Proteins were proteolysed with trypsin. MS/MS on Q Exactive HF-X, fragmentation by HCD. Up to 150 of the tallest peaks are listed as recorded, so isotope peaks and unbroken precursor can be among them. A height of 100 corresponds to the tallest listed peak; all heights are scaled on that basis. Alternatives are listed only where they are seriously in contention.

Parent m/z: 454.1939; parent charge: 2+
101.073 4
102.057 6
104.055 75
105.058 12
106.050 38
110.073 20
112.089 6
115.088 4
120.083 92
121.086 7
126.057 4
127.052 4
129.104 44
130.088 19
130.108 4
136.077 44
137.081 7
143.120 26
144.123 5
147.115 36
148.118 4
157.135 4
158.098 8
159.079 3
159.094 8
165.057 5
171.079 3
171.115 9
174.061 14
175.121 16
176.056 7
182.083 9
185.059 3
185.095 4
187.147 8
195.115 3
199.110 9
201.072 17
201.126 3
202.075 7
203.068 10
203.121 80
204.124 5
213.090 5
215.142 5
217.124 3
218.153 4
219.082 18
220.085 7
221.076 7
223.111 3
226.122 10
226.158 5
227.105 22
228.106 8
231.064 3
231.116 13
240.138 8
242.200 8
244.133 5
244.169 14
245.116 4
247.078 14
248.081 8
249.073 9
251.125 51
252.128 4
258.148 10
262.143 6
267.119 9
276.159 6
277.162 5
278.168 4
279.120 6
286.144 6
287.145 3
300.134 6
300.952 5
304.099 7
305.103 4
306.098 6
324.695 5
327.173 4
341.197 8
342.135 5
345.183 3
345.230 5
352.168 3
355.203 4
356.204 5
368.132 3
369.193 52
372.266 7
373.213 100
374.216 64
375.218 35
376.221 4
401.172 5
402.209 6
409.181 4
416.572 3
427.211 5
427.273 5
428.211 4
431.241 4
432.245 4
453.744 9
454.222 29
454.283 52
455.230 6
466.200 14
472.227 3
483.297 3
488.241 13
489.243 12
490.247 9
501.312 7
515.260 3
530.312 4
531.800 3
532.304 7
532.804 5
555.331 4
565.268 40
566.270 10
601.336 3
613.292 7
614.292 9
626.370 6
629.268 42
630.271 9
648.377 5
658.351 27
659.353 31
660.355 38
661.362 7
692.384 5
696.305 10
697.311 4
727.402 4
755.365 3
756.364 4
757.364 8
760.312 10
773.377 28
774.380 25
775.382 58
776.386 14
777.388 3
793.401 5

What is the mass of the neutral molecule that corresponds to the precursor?
Taking the proton mass 1.00728 off the m/z and then multiplying by 2 gives 906.373 Da.

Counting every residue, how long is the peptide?
Length: 7 residues.

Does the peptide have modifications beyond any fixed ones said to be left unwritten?
Yes. Mods: oxidation on M5.

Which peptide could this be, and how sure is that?
FMYGM(+15.99)DK
Assignment confidence: firm, 99%

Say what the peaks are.
104.055 = imm(M), 105.058 = imm(M) isotope, 120.083 = imm(F), 121.086 = imm(F) isotope, 129.104 = y1-H2O+, 130.088 = y1-NH3+, 130.108 = y1-H2O+ isotope, 136.077 = imm(Y), 137.081 = imm(Y) isotope, 147.115 = y1+, 148.118 = y1+ isotope, 244.133 = y2-H2O+, 245.116 = y2-NH3+, 251.125 = a2+, 252.128 = a2+ isotope, 262.143 = y2+, 279.120 = b2+, 345.183 = y3-CH4SO+, 368.132 = int. YGM(+15.99), 409.181 = y3+, 466.200 = y4+, 565.268 = y5-CH4SO+, 566.270 = y5-CH4SO+ isotope, 629.268 = y5+, 630.271 = y5+ isotope, 760.312 = y6+
Further peaks fit a co-eluting peptide: MDGIDPEK, charge 2, m/z 452.71; its peaks: 247.078 = b2+, 276.159 = y2+, 304.099 = b3+, 373.213 = y3+, 488.241 = y4+, 658.351 = y6+, 773.377 = y7+